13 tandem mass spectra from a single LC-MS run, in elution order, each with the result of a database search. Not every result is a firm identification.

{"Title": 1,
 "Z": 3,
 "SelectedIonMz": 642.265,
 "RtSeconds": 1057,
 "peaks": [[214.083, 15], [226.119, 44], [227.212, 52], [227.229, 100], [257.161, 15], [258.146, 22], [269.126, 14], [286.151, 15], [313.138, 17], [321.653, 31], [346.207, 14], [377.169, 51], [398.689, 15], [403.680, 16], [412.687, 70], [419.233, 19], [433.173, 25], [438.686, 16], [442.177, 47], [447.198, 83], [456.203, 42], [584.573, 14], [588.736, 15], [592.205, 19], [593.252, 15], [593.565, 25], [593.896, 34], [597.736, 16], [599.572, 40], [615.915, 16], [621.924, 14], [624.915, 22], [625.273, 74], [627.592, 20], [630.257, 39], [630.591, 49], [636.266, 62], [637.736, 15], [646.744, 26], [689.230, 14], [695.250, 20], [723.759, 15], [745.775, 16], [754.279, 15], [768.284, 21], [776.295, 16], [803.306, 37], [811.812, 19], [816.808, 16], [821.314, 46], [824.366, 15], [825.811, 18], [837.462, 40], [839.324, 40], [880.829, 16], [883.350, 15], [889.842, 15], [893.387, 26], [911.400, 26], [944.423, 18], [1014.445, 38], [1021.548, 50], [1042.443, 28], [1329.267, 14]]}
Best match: ERHSDQASMPDDTAAQK plus a calcium ion in place of two protons (+37.947 Da), site not determined, probable, 90%
Protein match: Myosin-9 isoform X1 (myh9b, A0AC58J082)
Annotation:
* 257.16 = y2-H2O
* 258.15 = y2-NH3
* 269.13 = b2-NH3
* 286.15 = b2
* 313.14 = b5++
* 346.21 = y3
* 377.17 = b6++
* 403.68 = b7-H2O++
* 412.69 = b7++
* 433.17 = y8-H2O++
* 442.18 = y8++
* 447.20 = b8-H2O++
* 456.20 = b8++
* 625.27 = b5
* 636.27 = parent-H2O+++
* 637.74 = b11-H2O++
* 646.74 = b11++
* 695.25 = b12-H2O++
* 745.78 = b13-H2O++
* 768.28 = y7-H2O
* 811.81 = y15-NH3++
* 816.81 = b15-H2O++
* 824.37 = b7
* 825.81 = b15++
* 880.83 = b16-H2O++
* 883.35 = y8
* 889.84 = b16++
* 893.39 = b8-H2O
* 911.40 = b8
* 1014.45 = a9
* 1042.44 = b9

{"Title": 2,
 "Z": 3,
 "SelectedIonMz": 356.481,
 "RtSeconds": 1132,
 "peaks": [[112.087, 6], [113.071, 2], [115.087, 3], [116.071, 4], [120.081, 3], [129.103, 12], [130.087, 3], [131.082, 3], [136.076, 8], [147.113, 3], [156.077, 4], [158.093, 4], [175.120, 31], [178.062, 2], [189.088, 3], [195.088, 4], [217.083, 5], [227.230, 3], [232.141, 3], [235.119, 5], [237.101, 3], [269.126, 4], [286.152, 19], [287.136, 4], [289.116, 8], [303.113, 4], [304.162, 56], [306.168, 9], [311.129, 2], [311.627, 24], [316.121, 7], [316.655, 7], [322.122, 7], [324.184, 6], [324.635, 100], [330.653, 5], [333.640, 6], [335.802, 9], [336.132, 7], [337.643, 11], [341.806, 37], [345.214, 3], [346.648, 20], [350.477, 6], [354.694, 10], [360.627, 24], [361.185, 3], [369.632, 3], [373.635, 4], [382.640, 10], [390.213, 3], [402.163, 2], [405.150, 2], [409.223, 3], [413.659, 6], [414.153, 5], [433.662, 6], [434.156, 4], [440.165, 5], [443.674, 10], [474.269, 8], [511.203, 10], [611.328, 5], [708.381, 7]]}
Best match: unassigned

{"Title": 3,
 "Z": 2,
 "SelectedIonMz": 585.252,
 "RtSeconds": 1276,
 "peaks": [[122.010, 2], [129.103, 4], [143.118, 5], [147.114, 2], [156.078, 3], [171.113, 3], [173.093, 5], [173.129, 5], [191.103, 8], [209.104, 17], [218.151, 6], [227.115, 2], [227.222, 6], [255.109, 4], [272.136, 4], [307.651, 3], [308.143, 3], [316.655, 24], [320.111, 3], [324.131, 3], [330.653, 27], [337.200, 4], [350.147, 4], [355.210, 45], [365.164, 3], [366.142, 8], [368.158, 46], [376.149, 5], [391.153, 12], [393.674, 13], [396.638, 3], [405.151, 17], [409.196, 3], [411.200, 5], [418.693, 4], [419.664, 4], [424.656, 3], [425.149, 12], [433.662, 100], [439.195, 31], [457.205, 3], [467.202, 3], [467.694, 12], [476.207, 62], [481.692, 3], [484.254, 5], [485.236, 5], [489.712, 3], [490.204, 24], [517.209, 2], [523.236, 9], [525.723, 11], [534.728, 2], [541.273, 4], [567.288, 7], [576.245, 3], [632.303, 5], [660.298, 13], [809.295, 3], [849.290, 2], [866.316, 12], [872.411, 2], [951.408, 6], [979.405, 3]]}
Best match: DRHNHC[+45.9877]GIAT, probable, 90%
Protein match: Cathepsin La isoform X1 (ctsla, A0A8M2BCJ2)
Annotation:
* 143.12 = internal GI-CO
* 171.11 = internal GI
* 173.09 = y2-H2O
* 191.10 = y2
* 255.11 = b2-NH3
* 272.14 = b2
* 320.11 = internal C[+45.9877]GI
* 330.65 = b5++
* 396.64 = b6-NH3++
* 405.15 = b6++
* 409.20 = b3
* 424.66 = b7-H2O++
* 425.15 = b7-NH3++
* 433.66 = b7++
* 481.69 = b8-NH3++
* 490.20 = b8++
* 517.21 = b9-NH3++
* 523.24 = b4
* 525.72 = b9++
* 576.25 = parent-H2O++
* 632.30 = a5
* 660.30 = b5
* 809.30 = b6
* 849.29 = b7-NH3
* 866.32 = b7
* 951.41 = a8
* 979.41 = b8

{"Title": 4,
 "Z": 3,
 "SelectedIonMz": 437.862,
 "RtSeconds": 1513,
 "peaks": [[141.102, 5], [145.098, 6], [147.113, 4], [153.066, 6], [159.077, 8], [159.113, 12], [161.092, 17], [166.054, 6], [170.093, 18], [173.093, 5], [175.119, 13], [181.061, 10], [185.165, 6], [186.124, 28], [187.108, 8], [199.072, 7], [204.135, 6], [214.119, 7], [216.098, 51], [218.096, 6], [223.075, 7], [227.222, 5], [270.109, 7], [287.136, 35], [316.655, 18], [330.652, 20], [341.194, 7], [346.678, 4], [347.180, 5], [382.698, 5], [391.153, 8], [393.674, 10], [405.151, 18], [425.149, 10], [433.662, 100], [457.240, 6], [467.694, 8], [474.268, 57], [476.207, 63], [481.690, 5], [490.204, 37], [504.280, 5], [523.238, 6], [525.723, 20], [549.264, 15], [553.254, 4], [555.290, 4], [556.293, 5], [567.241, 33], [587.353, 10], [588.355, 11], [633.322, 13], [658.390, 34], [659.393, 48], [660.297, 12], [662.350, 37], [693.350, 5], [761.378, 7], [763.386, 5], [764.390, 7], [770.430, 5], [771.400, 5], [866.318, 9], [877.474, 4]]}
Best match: DRHNHC[+45.9877]GIATAA, probable, 90%
Protein match: Cathepsin La isoform X1 (ctsla, A0A8M2BCJ2)
Annotation:
* 161.09 = y2
* 330.65 = b5++
* 405.15 = b6++
* 425.15 = b7-NH3++
* 433.66 = b7++
* 481.69 = b8-NH3++
* 490.20 = b8++
* 523.24 = b4
* 525.72 = b9++
* 567.24 = b10-H2O++
* 660.30 = b5
* 866.32 = b7

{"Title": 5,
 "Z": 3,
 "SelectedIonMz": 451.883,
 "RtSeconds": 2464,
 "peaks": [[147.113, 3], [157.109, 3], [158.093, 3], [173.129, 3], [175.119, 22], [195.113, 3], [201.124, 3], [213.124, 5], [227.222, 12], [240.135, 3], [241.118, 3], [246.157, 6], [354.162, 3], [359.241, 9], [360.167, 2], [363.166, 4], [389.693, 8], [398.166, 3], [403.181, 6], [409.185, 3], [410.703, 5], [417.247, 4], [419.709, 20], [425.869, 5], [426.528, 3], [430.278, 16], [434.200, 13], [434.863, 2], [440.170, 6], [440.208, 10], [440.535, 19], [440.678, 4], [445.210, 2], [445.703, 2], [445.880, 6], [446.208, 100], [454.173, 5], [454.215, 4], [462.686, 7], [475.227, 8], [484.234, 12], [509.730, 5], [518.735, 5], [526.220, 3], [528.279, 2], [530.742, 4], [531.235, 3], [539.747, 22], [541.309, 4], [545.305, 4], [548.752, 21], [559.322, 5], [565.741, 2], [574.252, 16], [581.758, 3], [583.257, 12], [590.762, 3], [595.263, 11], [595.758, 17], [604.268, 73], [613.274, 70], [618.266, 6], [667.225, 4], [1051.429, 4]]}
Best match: no confident match

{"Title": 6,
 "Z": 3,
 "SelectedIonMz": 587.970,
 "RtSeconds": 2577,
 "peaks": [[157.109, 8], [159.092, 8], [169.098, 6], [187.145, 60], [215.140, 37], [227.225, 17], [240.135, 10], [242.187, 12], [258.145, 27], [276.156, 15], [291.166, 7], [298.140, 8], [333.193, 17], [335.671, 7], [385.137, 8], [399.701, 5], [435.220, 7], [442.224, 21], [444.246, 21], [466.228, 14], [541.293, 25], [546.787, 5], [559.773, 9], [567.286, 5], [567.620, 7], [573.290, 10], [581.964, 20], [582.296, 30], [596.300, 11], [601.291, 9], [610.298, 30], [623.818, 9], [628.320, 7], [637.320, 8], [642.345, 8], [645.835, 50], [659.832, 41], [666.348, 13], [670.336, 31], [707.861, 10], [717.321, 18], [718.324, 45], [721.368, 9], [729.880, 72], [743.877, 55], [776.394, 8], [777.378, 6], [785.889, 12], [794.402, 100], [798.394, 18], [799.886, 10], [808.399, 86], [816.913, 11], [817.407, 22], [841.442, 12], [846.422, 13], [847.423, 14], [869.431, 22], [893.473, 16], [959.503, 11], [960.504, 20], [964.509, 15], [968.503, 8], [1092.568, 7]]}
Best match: no peptide assigned

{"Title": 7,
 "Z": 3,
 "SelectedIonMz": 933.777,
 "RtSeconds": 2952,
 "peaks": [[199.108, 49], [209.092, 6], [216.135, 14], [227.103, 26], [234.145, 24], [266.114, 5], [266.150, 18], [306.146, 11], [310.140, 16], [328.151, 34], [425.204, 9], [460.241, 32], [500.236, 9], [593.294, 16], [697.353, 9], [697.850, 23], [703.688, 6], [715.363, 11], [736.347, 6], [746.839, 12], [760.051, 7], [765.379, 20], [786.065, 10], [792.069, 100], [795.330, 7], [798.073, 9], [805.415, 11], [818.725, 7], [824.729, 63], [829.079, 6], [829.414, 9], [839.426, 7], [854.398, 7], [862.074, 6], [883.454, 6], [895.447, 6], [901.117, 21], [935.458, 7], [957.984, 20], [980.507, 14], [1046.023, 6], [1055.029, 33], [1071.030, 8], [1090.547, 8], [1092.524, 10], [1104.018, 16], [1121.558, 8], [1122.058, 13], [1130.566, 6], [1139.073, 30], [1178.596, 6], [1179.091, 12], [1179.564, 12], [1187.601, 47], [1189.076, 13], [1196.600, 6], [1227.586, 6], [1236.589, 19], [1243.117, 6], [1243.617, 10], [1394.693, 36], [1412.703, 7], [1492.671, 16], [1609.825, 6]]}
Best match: TPEPPAPSSIDSKPESEVRPAS[+79.9663]PESK, likely, 75%; else TPEPPAPSSIDSKPES[+79.9663]EVRPASPESK, unlikely, 10%
Protein match: Eukaryotic translation initiation factor 4 gamma 1a isoform X1 (eif4g1a, A0A8M3B020)
Annotation (first sequence):
* 199.11 = b2
* 209.09 = internal PE-H2O
* 216.14 = y2-H2O
* 227.10 = internal PE
* 234.15 = y2
* 266.15 = internal PPA
* 310.14 = b3-H2O
* 328.15 = b3
* 425.20 = b4
* 460.24 = y4
* 500.24 = internal PSSID
* 593.29 = b6
* 697.35 = y7-H3PO4
* 697.85 = y13-H3PO4++
* 746.84 = y13++
* 795.33 = y7
* 805.42 = y15-H3PO4++
* 824.73 = y23+++
* 854.40 = y15++
* 901.12 = parent-H3PO4+++
* 1055.03 = y20-H3PO4++
* 1090.55 = y21-H3PO4++
* 1092.52 = b11
* 1104.02 = y20++
* 1121.56 = b22-H3PO4++
* 1122.06 = b22-H3PO4++ iso1
* 1139.07 = y22-H3PO4++
* 1179.56 = b12
* 1187.60 = y23-H3PO4++
* 1227.59 = y23-H2O++
* 1236.59 = y23++
* 1394.69 = y13-H3PO4
* 1492.67 = y13
* 1609.83 = y15-H3PO4

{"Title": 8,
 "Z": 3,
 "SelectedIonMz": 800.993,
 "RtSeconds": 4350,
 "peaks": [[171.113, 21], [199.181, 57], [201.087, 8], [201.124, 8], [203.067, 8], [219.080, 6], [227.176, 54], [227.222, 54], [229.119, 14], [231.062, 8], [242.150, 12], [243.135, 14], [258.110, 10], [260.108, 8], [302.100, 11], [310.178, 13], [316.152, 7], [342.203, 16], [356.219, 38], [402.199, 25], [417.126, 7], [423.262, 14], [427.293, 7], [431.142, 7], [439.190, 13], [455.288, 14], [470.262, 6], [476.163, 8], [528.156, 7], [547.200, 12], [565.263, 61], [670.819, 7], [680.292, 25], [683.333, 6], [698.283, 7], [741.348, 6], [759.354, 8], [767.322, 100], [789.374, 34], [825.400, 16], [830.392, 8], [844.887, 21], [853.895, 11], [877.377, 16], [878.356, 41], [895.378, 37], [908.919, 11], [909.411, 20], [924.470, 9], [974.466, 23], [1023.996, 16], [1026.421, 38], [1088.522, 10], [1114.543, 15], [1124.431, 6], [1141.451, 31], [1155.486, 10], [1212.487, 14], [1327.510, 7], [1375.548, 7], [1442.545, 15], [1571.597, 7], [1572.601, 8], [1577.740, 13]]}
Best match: GIIDSSDAAEDDADMQSDYN[-17.0265]GTK, likely, 70%
Annotation:
* 171.11 = b2
* 199.18 = internal II-CO
* 201.09 = internal AE
* 201.12 = internal ID-CO
* 203.07 = internal DS
* 227.18 = internal II
* 229.12 = internal ID
* 231.06 = internal DD
* 258.11 = internal DAA
* 260.11 = internal MQ
* 302.10 = internal DDA
* 316.15 = internal IDS
* 342.20 = internal IID
* 402.20 = y4
* 417.13 = internal DDAD
* 431.14 = internal AEDD
* 439.19 = y8-H2O++
* 565.26 = y5
* 680.29 = y6
* 741.35 = b8-H2O
* 759.35 = b8
* 767.32 = y7
* 830.39 = b9
* 877.38 = y8-H2O
* 878.36 = y8-NH3
* 895.38 = y8
* 1026.42 = y9
* 1124.43 = y10-NH3
* 1141.45 = y10
* 1212.49 = y11
* 1327.51 = y12
* 1375.55 = b14
* 1442.55 = y13
* 1571.60 = y14
* 1572.60 = y14 iso1

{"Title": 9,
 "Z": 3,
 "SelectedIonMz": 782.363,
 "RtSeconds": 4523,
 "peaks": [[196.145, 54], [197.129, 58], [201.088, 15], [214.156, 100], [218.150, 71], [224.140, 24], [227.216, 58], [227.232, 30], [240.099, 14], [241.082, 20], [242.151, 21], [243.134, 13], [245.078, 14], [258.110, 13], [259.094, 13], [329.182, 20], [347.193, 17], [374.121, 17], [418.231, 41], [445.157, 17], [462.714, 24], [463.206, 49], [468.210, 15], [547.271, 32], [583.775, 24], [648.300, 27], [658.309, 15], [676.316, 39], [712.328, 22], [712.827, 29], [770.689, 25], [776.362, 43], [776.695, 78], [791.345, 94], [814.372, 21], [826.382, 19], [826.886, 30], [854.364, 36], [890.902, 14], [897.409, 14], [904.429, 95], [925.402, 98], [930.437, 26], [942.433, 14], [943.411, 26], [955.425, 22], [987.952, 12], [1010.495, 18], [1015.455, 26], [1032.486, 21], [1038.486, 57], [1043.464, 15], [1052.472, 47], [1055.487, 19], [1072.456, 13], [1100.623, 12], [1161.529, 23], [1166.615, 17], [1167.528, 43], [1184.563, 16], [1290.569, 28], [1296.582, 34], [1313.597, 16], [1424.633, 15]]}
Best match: QIEDDRNALQ[+0.9840]EQLDEEAEAK, likely, 80%; else QIEDDRN[+0.9840]ALQEQLDEEAEAK, unlikely, 20%
Protein match: Myosin-11a isoform X1 (myh11a, A0A8M9QFE6)
Annotation (first sequence):
* 201.09 = internal EA
* 214.16 = a2
* 218.15 = y2
* 224.14 = b2-H2O
* 240.10 = internal EQ-H2O
* 241.08 = internal Q[+0.9840]E-H2O
* 242.15 = b2
* 243.13 = internal IE
* 245.08 = internal ED
* 258.11 = internal EQ
* 259.09 = internal Q[+0.9840]E
* 329.18 = y3-H2O
* 347.19 = y3
* 374.12 = internal DEE
* 418.23 = y4
* 445.16 = internal DEEA
* 462.71 = b8-H2O++
* 463.21 = b8-NH3++
* 468.21 = b4-H2O
* 547.27 = y5
* 583.78 = b10-H2O++
* 648.30 = b11-H2O++
* 658.31 = y6-H2O
* 676.32 = y6
* 712.33 = b12-H2O++
* 712.83 = b12-NH3++
* 776.36 = parent-H2O+++
* 776.70 = parent-NH3+++
* 791.35 = y7
* 826.38 = b14-H2O++
* 826.89 = b14-H2O++ iso1
* 854.36 = b7-NH3
* 890.90 = b15-H2O++
* 904.43 = y8
* 925.40 = b8-NH3
* 930.44 = y16++
* 942.43 = b8
* 955.43 = b16-H2O++
* 987.95 = y17++
* 1015.46 = y9-NH3
* 1032.49 = y9
* 1038.49 = b9-NH3
* 1043.46 = y18-H2O++
* 1052.47 = y18++
* 1161.53 = y10
* 1167.53 = b10-NH3
* 1184.56 = b10
* 1290.57 = y11
* 1296.58 = b11-NH3
* 1313.60 = b11
* 1424.63 = b12-NH3

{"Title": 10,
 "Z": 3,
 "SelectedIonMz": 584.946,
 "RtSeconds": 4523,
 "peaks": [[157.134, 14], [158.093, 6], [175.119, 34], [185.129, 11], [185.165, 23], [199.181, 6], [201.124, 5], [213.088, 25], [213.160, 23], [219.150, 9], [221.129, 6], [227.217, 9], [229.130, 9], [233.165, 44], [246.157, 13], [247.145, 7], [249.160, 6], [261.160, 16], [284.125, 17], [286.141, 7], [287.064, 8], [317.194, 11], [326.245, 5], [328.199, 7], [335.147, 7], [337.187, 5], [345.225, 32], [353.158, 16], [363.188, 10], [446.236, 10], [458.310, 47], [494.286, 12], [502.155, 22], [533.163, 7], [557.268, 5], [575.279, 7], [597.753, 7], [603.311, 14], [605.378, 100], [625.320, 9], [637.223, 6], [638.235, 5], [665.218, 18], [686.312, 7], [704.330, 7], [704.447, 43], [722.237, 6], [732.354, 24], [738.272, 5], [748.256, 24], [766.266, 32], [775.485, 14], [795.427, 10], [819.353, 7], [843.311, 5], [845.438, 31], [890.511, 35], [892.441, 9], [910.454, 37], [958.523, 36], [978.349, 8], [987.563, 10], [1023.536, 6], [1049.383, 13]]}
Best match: NTHC[+45.9877]YTPN[+0.9840]AVFIVAR, probable, 90%
Annotation:
* 158.09 = y1-NH3
* 175.12 = y1
* 185.17 = internal IV-CO
* 213.09 = internal PN[+0.9840]
* 213.16 = internal IV
* 219.15 = internal VF-CO
* 229.13 = y2-NH3
* 233.17 = internal FI-CO
* 246.16 = y2
* 247.15 = internal VF
* 261.16 = internal FI
* 284.13 = internal PN[+0.9840]A
* 286.14 = internal N[+0.9840]AV
* 287.06 = internal HC[+45.9877]
* 328.20 = y3-NH3
* 335.15 = b3-H2O
* 345.23 = y3
* 353.16 = b3
* 458.31 = y4
* 494.29 = y9++
* 502.16 = b4
* 605.38 = y5
* 637.22 = a5
* 665.22 = b5
* 704.45 = y6
* 738.27 = a6
* 748.26 = b6-H2O
* 766.27 = b6
* 775.49 = y7
* 890.51 = y8
* 978.35 = b8
* 987.56 = y9
* 1049.38 = b9

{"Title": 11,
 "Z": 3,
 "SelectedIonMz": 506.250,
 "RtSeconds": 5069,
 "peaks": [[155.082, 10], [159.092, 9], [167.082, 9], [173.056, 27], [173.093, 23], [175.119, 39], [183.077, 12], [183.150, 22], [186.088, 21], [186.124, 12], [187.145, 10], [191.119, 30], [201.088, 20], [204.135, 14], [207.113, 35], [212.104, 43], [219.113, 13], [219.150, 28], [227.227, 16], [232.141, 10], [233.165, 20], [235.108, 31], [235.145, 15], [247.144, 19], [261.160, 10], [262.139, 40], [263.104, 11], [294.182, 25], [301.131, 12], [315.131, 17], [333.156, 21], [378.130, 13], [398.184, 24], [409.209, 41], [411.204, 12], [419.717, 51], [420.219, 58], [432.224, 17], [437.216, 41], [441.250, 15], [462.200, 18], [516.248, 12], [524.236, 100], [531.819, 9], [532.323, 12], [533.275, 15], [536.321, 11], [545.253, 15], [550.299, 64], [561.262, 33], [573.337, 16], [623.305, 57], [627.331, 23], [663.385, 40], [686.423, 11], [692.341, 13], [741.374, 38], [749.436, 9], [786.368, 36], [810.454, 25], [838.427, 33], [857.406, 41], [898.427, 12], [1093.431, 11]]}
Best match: VFGQEVAYVN[+0.9840]FDK, confident, 99%
Backbone bonds with an ion: 9 of 12
Annotation:
* 219.15 = a2
* 247.14 = b2
* 262.14 = y2
* 315.13 = internal GQE
* 333.16 = internal FGQ
* 378.13 = internal N[+0.9840]FD
* 409.21 = y3
* 432.22 = b4
* 462.20 = internal FGQE
* 524.24 = y4
* 533.28 = a5
* 561.26 = b5
* 623.31 = y5
* 786.37 = y6
* 857.41 = y7

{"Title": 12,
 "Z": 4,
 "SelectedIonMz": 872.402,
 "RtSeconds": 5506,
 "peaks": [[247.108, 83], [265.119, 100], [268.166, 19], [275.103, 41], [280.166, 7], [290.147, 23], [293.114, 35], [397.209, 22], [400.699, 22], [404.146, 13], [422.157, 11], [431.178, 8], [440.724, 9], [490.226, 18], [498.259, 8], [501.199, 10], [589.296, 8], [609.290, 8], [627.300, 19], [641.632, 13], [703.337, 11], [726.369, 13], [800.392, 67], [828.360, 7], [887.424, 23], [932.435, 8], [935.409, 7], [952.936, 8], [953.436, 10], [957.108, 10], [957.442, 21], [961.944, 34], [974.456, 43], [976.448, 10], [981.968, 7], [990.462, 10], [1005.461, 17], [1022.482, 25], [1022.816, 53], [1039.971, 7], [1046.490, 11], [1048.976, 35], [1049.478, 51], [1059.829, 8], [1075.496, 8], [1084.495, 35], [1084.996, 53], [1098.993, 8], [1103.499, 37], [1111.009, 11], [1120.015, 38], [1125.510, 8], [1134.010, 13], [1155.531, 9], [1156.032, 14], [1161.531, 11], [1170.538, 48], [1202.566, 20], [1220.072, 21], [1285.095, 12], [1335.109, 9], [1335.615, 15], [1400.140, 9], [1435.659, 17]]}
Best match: no reliable match

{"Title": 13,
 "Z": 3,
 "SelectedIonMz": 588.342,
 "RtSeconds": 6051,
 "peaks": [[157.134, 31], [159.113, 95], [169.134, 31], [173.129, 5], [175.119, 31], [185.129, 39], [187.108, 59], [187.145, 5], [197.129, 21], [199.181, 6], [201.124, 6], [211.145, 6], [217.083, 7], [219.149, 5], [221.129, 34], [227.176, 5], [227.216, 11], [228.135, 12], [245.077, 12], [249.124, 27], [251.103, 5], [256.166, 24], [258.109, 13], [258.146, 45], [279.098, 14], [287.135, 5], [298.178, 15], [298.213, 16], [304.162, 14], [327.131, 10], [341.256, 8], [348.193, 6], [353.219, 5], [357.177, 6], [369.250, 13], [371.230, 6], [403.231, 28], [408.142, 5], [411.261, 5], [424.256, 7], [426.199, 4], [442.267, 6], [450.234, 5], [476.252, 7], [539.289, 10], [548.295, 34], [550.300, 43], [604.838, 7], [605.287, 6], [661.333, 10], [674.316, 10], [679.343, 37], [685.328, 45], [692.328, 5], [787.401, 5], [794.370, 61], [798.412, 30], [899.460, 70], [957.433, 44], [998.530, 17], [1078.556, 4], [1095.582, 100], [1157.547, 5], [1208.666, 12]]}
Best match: SVALAILPVTLDT[-18.0106]PTNR, unlikely, 35%; else SVALAILPVTLDTPT[-18.0106]NR, unlikely, 35%; else SVALAILPVTLD[-18.0106]TPTNR, unlikely, 15%
Annotation (first sequence):
* 157.13 = internal AL-CO
* 159.11 = a2
* 169.13 = internal PV-CO
* 173.13 = internal VT-CO
* 175.12 = y1
* 185.13 = internal AL
* 187.11 = b2
* 197.13 = internal PV
* 199.18 = internal IL-CO
* 201.12 = internal VT
* 211.15 = internal LP
* 227.18 = internal IL
* 256.17 = internal ALA
* 258.15 = b3
* 298.18 = internal PVT
* 298.21 = internal LAI
* 353.22 = b4-H2O
* 369.25 = internal ALAI
* 371.23 = b4
* 411.26 = internal LPVT
* 424.26 = b5-H2O
* 442.27 = b5
* 450.23 = y8++
* 539.29 = y10-H2O++
* 548.30 = y10++
* 604.84 = y11++
* 685.33 = y6
* 798.41 = y7
* 899.46 = y8
* 998.53 = y9
* 1078.56 = y10-NH3
* 1095.58 = y10
* 1208.67 = y11

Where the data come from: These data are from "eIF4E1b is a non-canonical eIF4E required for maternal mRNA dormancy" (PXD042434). Source species: Danio rerio. The study asks how the germline-specific cap-binding protein eIF4E1b stores and represses maternal mRNAs in zebrafish. Interaction partners were identified by anti-GFP immunoprecipitation with mass spectrometry from oocytes and embryos expressing GFP-tagged eIF4E1b or eIF4E1c, with wild-type lysates as bead controls. TMT proteomics of embryo stages and proteomics of mutant gonads were also performed. Protease used: trypsin. The fragmentation method was HCD.